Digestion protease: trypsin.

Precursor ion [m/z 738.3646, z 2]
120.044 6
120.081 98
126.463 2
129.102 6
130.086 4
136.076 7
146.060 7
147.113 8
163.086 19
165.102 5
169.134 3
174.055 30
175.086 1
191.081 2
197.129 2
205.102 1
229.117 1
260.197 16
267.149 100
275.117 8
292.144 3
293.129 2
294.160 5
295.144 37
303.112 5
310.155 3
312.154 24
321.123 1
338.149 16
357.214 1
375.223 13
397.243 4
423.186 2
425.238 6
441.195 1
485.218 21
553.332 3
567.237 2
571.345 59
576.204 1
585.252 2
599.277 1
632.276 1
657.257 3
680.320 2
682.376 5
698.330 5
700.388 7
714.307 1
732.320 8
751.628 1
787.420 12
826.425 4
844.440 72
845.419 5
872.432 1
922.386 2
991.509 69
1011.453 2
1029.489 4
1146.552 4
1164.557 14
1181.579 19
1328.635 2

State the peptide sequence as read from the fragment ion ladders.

Precursor m/z 738.3646, charge 2+, neutral mass 1474.715 Da.

y series, C-terminal end first, starting from the mass of water plus a proton (19.018):
y1 147.113: +128.095 = K
y2 260.197: +113.084 = L/I
y3 375.223: +115.026 = D
y5 571.345: +196.122 = a mass that would fit P + V
y6 700.388: +129.043 = E
y7 787.420: +87.032 = S
y8 844.440: +57.020 = G
y9 991.509: +147.069 = F
y10 1181.579: +190.070 = W(+3.99)
Difference between MH+ and the last y ion: 294.14 = tentatively F + F

b series, reading in from the N-terminus, initial value a proton (1.007):
b2 295.144: +294.137 = tentatively F + F
b3 485.218: +190.074 = W(+3.99)

What the steps support is [294.137]W[+3.9949]FGSE[196.122]DLK; they leave the rest open. Leu and Ile weigh the same, so both are written L.

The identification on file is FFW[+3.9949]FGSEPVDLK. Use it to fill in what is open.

294.137 Da is FF, whose residues add up to 294.137.
196.122 Da is PV, whose residues add up to 196.121.
Total: 1474.713 Da calculated, 1474.715 Da from the precursor.

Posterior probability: 90%
Annotated peaks: {"F immonium": 120.08, "y1-H2O+": 129.10, "y1-NH3+": 130.09, "y1+": 147.11, "internal PV-CO": 169.13, "internal PV": 197.13, "internal DL": 229.12, "y2+": 260.20, "a2+": 267.15, "b2+": 295.14, "internal FW[+3.9949]-CO": 310.16, "internal PVD": 312.15, "internal FW[+3.9949]": 338.15, "y3-H2O+": 357.21, "y3+": 375.22, "internal PVDL": 425.24, "internal EPVD": 441.20, "b3+": 485.22, "y5-H2O+": 553.33, "y5+": 571.35, "y6-H2O+": 682.38, "y6+": 700.39, "y7+": 787.42, "y8-H2O+": 826.43, "y8+": 844.44, "y9+": 991.51, "y10-NH3+": 1164.56, "y10+": 1181.58}